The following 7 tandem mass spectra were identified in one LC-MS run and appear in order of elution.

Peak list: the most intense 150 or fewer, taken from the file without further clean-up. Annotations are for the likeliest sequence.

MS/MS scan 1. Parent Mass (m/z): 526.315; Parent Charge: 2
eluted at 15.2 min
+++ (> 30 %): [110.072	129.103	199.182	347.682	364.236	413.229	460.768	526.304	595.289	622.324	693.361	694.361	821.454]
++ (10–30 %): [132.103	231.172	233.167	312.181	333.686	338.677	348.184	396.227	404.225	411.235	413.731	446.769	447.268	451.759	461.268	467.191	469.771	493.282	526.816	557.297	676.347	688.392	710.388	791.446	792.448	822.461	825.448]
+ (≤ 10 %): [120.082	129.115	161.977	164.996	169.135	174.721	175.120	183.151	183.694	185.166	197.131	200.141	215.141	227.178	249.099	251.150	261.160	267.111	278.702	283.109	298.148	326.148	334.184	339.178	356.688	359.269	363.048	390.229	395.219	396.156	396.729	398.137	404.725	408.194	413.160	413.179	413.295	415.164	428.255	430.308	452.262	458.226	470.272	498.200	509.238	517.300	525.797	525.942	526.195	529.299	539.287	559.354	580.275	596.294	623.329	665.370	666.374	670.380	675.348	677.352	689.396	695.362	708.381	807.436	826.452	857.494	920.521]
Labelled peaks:
y1: 132.10
y2: 231.17
y3: 359.27
y4: 430.31
y5: 559.35
y6: 688.39
y7: 825.45
y7++: 413.23
y8++: 469.77
b2: 227.18
b3: 364.24
b4: 493.28
b5: 622.32
b6: 693.36
b7: 821.45
b7++: 411.24
b8: 920.52
b8++: 460.77
y6-H2O: 670.38
y7-H2O: 807.44
y7-H2O++: 404.23
b6-H2O: 675.35
b8-H2O++: 451.76
a2: 199.18
a6: 665.37
prec-H2O++: 517.30
int. AK: 200.14
int. HE-H2O: 249.10
int. LH: 251.15
int. HE: 267.11
int. HEE: 396.16
int. EAKV: 428.26
int. EEAK: 458.23
int. HEEA: 467.19
int. LHEE: 509.24
Imm-H: 110.07
y7-H2O++ isotope: 404.73
y7++ isotope: 413.73
b8-H2O++ isotope: 452.26
b8++ isotope: 461.27
y8++ isotope: 470.27
b5 isotope: 623.33
y6 isotope: 689.40
b6 isotope: 694.36
b6 2nd isotope: 695.36
b7 isotope: 822.46
y7 isotope: 826.45
Candidates:
1) LLHEEAKVL, probability 99%
Matched intensity: 53% | Backbone bonds with an ion: 8 of 8 | Protein match: Electron transfer flavoprotein subunit beta (DEACI_0459, A0A8S0X370)

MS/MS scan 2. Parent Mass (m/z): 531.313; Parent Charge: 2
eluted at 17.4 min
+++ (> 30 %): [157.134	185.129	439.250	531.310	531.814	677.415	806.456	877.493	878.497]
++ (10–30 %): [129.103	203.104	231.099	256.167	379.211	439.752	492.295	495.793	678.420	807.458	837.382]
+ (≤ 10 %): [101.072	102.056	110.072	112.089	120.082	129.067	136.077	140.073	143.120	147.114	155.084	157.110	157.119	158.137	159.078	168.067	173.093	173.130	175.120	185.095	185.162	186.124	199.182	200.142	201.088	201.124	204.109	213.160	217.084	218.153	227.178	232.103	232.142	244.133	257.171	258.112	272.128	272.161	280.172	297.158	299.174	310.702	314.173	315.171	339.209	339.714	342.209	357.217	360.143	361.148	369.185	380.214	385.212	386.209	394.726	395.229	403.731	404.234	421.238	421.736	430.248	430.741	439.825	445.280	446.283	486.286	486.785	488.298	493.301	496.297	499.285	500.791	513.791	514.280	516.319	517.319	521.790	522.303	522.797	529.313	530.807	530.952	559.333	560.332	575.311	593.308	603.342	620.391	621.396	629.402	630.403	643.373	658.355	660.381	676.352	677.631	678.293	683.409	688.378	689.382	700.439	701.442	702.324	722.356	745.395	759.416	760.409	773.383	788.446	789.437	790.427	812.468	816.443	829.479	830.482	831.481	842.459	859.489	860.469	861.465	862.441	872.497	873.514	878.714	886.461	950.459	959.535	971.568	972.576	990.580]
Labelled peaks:
y1: 175.12
y2: 232.14
y3: 379.21
y4: 492.30
y5: 620.39
y5++: 310.70
y6: 677.42
y6++: 339.21
y7: 806.46
y7++: 403.73
y8: 877.49
y8++: 439.25
y9: 990.58
y9++: 495.79
b2: 185.13
b3: 256.17
b4: 385.21
b7: 683.41
b7++: 342.21
b8: 830.48
y1-H2O: 157.11
y6-NH3: 660.38
y7-H2O: 788.45
y7-NH3: 789.44
y7-H2O++: 394.73
y8-H2O: 859.49
y8-NH3: 860.47
y8-H2O++: 430.25
y8-NH3++: 430.74
y9-H2O: 972.58
y9-H2O++: 486.79
b8-H2O: 812.47
a2: 157.13
a4: 357.22
prec-H2O++: 522.30
prec-NH3++: 522.80
prec++: 531.31
int. AE-CO: 173.09
int. GK: 186.12
int. AE: 201.09
int. AEG: 258.11
int. IAE: 314.17
int. AEGK: 386.21
Imm-E: 102.06
Imm-R-NH3: 112.09
Imm-F: 120.08
a2 isotope: 158.14
b3 isotope: 257.17
y6++ isotope: 339.71
y3 isotope: 380.21
y7-H2O++ isotope: 395.23
y7++ isotope: 404.23
y8++ isotope: 439.75
y4 isotope: 493.30
y9++ isotope: 496.30
prec++ isotope: 531.81
y5 isotope: 621.40
y6 isotope: 678.42
y7 isotope: 807.46
b8 isotope: 831.48
y8-NH3 isotope: 861.47
y8 isotope: 878.50
Candidates:
1) AIAEGKLFGR, probability 99%
Matched intensity: 78% | Backbone bonds with an ion: 9 of 9 | Protein match: Phosphoserine aminotransferase (serC, A0A8S0XUR1)
Likely interfering peptide: TEEAIANLAK, charge 2, m/z 530.29; its peaks: y1 147.11, y2 218.15, b2 231.10, b3 360.14, y4 445.28, y5 516.32, y6 629.40, y7 700.44, y8 829.48

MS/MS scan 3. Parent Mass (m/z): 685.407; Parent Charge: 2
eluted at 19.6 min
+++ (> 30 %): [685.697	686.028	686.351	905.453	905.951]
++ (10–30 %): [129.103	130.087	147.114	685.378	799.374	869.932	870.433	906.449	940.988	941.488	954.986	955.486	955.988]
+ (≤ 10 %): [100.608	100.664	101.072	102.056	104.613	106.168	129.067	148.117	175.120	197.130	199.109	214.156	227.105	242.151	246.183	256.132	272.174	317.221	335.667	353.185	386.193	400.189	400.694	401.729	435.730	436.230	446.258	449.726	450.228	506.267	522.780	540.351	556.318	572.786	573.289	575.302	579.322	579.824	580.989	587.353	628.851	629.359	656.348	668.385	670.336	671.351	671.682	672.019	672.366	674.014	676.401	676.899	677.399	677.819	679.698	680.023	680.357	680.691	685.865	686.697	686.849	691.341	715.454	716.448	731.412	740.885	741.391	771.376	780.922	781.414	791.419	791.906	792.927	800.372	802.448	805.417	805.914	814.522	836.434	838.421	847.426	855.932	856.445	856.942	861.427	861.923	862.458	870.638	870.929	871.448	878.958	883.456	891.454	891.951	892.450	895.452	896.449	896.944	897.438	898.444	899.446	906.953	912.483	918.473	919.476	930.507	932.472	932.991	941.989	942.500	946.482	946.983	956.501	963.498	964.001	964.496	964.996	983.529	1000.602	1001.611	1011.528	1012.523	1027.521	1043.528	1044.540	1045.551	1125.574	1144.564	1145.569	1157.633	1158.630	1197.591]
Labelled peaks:
y1: 147.11
y5: 587.35
y6: 715.45
y7: 814.52
y8: 1000.60
b2: 242.15
y1-H2O: 129.10
y1-NH3: 130.09
y9-NH3++: 556.32
b3-NH3: 353.19
a1: 101.07
a2: 214.16
prec-H2O++: 676.40
prec-NH3++: 676.90
y1 isotope: 148.12
prec-NH3++ isotope: 677.40
y8 isotope: 1001.61
Candidates:
1) QLQWVKQQLAK, probability 98%
Matched intensity: 9% | Backbone bonds with an ion: 6 of 10
Likely interfering peptide: AGGERAQEVLNQAREEAVK, charge 3, m/z 685.69; its peaks: b2 129.07, y2 246.18, y3 317.22, b7 670.34, y6 731.41, b8 799.37, y7 802.45, b9 898.44, y8 930.51, b10 1011.53, b11 1125.57, y10 1157.63

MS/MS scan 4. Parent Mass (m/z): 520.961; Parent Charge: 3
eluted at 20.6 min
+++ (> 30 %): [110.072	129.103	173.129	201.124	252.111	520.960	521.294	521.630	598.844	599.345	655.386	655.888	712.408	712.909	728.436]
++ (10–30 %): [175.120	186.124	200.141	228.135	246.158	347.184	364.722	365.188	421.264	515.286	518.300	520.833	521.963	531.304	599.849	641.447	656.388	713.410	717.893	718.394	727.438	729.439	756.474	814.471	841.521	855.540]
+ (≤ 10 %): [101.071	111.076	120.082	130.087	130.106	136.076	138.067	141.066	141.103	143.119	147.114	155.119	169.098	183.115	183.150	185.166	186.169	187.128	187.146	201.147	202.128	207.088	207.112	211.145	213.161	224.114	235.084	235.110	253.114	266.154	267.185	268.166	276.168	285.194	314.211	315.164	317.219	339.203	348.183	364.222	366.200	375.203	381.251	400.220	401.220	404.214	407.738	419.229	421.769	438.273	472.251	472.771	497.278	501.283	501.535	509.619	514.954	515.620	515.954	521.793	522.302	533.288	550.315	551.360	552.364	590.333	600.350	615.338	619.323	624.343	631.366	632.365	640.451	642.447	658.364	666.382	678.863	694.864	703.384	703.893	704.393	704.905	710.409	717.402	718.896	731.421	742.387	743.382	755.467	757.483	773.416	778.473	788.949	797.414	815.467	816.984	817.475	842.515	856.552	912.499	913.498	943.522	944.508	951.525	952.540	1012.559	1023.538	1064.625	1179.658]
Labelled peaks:
y1: 175.12
y2: 246.16
y3: 375.20
y4: 531.30
y4++: 266.15
y10++: 550.32
y11++: 598.84
y12++: 655.39
y13++: 712.41
b2: 252.11
b5: 533.29
b7: 703.38
b12++: 658.36
y6-NH3: 742.39
y8-NH3: 912.50
y11-NH3: 1179.66
y11-NH3++: 590.33
y13-NH3++: 703.89
b2-NH3: 235.08
b3-H2O: 347.18
b10-H2O: 1012.56
a2: 224.11
prec-H2O+++: 514.95
prec-NH3+++: 515.29
prec+++: 520.96
int. PA-CO: 141.10
int. PA: 169.10
int. LP-CO: 183.15
int. VL-CO: 185.17
int. NL-CO: 200.14
int. LP: 211.15
int. VL: 213.16
int. NL: 228.14
int. PAV: 268.17
int. PAVA: 339.20
int. LPAV: 381.25
int. PAVAV: 438.27
int. PAVAVL: 551.36
Imm-H: 110.07
Imm-H isotope: 111.08
b2 isotope: 253.11
prec-NH3+++ isotope: 515.62
prec-NH3+++ 2nd isotope: 515.95
prec+++ isotope: 521.29
prec+++ 2nd isotope: 521.63
prec+++ 3rd isotope: 521.96
int. PAVAVL isotope: 552.36
y11++ isotope: 599.35
y11++ 2nd isotope: 599.85
y11++ 3rd isotope: 600.35
y12++ isotope: 655.89
y12++ 2nd isotope: 656.39
y13-NH3++ isotope: 704.39
y13++ isotope: 712.91
y13++ 2nd isotope: 713.41
y8-NH3 isotope: 913.50
Candidates:
1) HNLPAVAVLDREAR, probability 99%
Matched intensity: 59% | Backbone bonds with an ion: 10 of 13 | Protein match: Valine--tRNA ligase (valS, A0A8S0XA20)
Likely interfering peptide: GKVDPLLGLK, charge 2, m/z 520.33; its peaks: y1 147.11, b2 186.12, b3 285.19, y3 317.22, b4 400.22, b5 497.28, y7 755.47

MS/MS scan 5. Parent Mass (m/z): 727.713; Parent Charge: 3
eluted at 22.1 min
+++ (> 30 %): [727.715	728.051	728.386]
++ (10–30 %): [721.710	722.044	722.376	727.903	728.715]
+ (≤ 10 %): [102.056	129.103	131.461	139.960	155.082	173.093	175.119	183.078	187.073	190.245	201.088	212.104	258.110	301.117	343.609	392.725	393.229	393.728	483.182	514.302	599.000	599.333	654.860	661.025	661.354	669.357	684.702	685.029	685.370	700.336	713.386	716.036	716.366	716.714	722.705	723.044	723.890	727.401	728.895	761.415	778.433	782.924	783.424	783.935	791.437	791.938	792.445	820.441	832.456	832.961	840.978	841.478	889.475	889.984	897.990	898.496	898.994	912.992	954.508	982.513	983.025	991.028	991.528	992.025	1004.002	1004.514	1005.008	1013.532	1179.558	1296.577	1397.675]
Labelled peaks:
y1: 175.12
y4: 514.30
y6++: 392.73
y13++: 791.44
y14++: 840.98
y15++: 897.99
y17++: 991.03
y18+++: 684.70
b2: 201.09
b3: 258.11
b13: 1397.68
b18++: 1004.00
y10-NH3++: 669.36
y13-NH3++: 782.92
y14-NH3++: 832.46
y15-NH3++: 889.48
y17-NH3++: 982.51
b2-H2O: 183.08
b5-H2O: 483.18
a1: 102.06
a2: 173.09
prec-H2O+++: 721.71
prec-NH3+++: 722.04
prec+++: 727.72
int. GE: 187.07
int. GEN: 301.12
y6++ isotope: 393.23
y6++ 2nd isotope: 393.73
prec-NH3+++ isotope: 722.38
prec-NH3+++ 2nd isotope: 722.71
prec-NH3+++ 3rd isotope: 723.04
prec+++ isotope: 728.05
prec+++ 2nd isotope: 728.39
prec+++ 3rd isotope: 728.72
y13-NH3++ isotope: 783.42
y13++ isotope: 791.94
y13++ 2nd isotope: 792.45
y14-NH3++ isotope: 832.96
y14++ isotope: 841.48
y15-NH3++ isotope: 889.98
y15++ isotope: 898.50
y15++ 2nd isotope: 898.99
y17++ isotope: 991.53
y17++ 2nd isotope: 992.03
Candidates:
1) EAGENVGGLWVRENRPLER, probability 90%
Matched intensity: 85% | Backbone bonds with an ion: 9 of 18 | Protein match: GDP-mannose 4,6-dehydratase (gmd, A0A8S0WKS7)

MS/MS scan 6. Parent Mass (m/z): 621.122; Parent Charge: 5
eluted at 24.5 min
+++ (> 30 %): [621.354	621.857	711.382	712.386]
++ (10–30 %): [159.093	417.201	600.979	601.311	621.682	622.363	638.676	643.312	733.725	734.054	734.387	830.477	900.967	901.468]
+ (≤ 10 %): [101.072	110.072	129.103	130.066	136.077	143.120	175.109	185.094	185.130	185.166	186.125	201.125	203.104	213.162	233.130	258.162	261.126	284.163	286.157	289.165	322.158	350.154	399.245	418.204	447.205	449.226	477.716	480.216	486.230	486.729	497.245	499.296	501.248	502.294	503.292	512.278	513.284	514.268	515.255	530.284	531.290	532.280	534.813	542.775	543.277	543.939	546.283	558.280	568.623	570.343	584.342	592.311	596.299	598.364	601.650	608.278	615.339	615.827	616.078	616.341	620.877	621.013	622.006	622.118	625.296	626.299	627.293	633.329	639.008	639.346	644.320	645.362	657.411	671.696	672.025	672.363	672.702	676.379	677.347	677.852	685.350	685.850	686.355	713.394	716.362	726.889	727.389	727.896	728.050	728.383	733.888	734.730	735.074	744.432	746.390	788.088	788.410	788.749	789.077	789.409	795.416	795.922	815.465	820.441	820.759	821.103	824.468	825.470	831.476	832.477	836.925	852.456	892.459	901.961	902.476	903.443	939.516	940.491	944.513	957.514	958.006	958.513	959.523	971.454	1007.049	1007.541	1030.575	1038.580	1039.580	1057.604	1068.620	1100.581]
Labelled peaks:
y7: 830.48
y11++: 677.35
y12++: 726.89
y13++: 795.42
y14++: 852.46
y14+++: 568.62
y15++: 900.97
y15+++: 600.98
y16++: 957.51
y16+++: 638.68
y17++: 1007.05
y17+++: 671.70
y18+++: 733.73
y19+++: 788.09
y20+++: 820.44
b5: 515.26
b6: 643.31
b8: 903.44
y1-H2O: 129.10
y15-NH3++: 892.46
b5-H2O: 497.25
b6-H2O: 625.30
a1: 101.07
int. WVL: 399.25
int. PYW: 447.21
int. YWV: 449.23
Imm-H: 110.07
Imm-Y: 136.08
Imm-W: 159.09
y15+++ isotope: 601.31
y15+++ 2nd isotope: 601.65
b6-H2O isotope: 626.30
y16+++ isotope: 639.01
y16+++ 2nd isotope: 639.35
b6 isotope: 644.32
y17+++ isotope: 672.03
y17+++ 2nd isotope: 672.36
y17+++ 3rd isotope: 672.70
y11++ isotope: 677.85
y12++ isotope: 727.39
y12++ 2nd isotope: 727.90
y18+++ isotope: 734.05
y18+++ 2nd isotope: 734.39
y13++ isotope: 795.92
y7 isotope: 831.48
y7 2nd isotope: 832.48
y15++ isotope: 901.47
Candidates:
1) QGLTDQPYWVLPNHVHRDDPETTVRK, probability 90%
Matched intensity: 33% | Backbone bonds with an ion: 12 of 25 | Protein match: asparagine synthase (glutamine-hydrolyzing) (DEACI_2460, A0A8S0WZ31)
Likely interfering peptide: GKIEAVGGKVEVG, charge 2, m/z 621.86; its peaks: y2 175.11, b2 186.13, b6 598.36, y7 645.36, y8 744.43, y9 815.47, y10 944.51, y11 1057.60, b11 1068.62

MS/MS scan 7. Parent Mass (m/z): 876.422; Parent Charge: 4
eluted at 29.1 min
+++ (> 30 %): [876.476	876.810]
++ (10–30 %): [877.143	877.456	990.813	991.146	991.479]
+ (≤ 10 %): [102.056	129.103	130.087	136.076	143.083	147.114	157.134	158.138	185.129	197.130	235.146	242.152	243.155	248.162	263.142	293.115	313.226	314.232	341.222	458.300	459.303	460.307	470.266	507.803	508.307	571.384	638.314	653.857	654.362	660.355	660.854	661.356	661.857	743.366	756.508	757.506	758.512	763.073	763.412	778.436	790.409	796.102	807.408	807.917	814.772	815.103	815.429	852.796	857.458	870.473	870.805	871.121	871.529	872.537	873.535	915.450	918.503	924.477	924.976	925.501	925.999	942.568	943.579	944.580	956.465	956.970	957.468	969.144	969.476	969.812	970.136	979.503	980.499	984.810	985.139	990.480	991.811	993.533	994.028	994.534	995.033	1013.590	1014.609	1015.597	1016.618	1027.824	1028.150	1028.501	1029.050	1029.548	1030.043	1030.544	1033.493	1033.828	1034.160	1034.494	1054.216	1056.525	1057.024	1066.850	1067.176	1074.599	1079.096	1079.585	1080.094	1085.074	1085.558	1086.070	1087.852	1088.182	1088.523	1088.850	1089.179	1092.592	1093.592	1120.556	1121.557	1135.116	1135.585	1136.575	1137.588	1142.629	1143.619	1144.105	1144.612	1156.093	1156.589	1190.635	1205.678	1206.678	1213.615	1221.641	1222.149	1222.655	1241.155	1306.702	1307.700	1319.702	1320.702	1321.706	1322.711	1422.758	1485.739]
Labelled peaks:
y8: 790.41
y9: 918.50
y18++: 956.47
y20++: 1056.53
y22++: 1156.09
y23++: 1213.62
y27+++: 990.48
y28+++: 1033.49
y29+++: 1087.85
b2: 143.08
b3: 242.15
y10-H2O: 1013.59
Imm-E: 102.06
Imm-Y: 136.08
b3 isotope: 243.16
y18++ isotope: 956.97
y18++ 2nd isotope: 957.47
y27+++ isotope: 990.81
y27+++ 2nd isotope: 991.15
y27+++ 3rd isotope: 991.48
y28+++ isotope: 1033.83
y28+++ 2nd isotope: 1034.16
y28+++ 3rd isotope: 1034.49
y20++ isotope: 1057.02
y29+++ isotope: 1088.18
y29+++ 2nd isotope: 1088.52
y29+++ 3rd isotope: 1088.85
y22++ isotope: 1156.59
Candidates:
1) AAVYEPEMWDAKSLPYDTAEM[Oxidation]GLKGSPTSVSR, probability 90%
Matched intensity: 21% | Backbone bonds with an ion: 10 of 31 | Protein match: Electron transfer flavoprotein small subunit (DEACI_2541, A0A8S0WZA0)
Likely interfering peptide: AIGVEVAHGGSILDYEAADGKLPLTK, charge 3, m/z 875.47; its peaks: y1 147.11, b2 185.13, y2 248.16, b4 341.22, y4 458.30, b5 470.27, y5 571.38, y7 756.51, y8 871.53, y9 942.57, b14 1319.70

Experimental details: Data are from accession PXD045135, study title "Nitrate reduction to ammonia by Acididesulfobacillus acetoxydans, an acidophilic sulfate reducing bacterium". The biological material was derived from Acididesulfobacillus acetoxydans. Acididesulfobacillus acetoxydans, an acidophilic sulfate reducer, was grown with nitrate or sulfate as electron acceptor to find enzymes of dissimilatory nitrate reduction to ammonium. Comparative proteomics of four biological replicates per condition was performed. Conditions of this sample: strain: DSM 29876; material: cells; medium: anoxic basal medium with glycerol and yeast extract; time: mid-exponential phase; treatment: sulfate as electron acceptor (20 mM sulfate). Enzymatic digestion was performed using trypsin. Spectra were acquired by HCD fragmentation; the instrument was Orbitrap Exploris 480.